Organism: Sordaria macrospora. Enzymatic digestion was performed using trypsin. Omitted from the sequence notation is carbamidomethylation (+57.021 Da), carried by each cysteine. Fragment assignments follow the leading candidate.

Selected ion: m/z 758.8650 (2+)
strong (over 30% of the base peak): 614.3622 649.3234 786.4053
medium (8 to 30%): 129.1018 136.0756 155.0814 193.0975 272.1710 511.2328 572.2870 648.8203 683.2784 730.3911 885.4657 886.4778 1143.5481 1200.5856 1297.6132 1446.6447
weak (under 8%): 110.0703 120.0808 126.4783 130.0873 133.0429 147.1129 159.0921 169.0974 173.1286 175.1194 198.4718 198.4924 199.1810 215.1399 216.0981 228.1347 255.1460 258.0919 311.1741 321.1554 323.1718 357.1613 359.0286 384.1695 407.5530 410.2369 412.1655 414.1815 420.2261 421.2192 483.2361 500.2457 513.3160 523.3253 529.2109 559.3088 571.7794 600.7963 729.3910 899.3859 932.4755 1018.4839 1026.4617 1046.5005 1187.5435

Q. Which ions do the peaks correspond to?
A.
133.0429	immonium C(cam)
136.0756	immonium Y
175.1194	y1
193.0975	a2
255.1460	y2-NH3
272.1710	y2
357.1613	b4-H2O
412.1655	internal PGPC
414.1815	internal GPCV
511.2328	internal PGPCV
513.3160	y5
571.7794	y11++
614.3622	y6
648.8203	y13++
729.3910	y7
786.4053	y8
885.4657	y9

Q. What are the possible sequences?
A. GYPGPCVGN[+0.9840]TGAIPR (confidence 0.99)

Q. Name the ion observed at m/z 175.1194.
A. The ion y1 gives the peak at m/z 175.1194; it corresponds to the last residue (R), charge 1+.

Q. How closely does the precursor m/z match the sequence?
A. The calculated m/z comes out at 758.8643, for an error of +0.9 ppm.

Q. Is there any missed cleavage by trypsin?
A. Zero missed sites.

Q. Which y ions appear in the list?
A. y1, y2, y5, y6, y7, y8, y9, y11 and y13.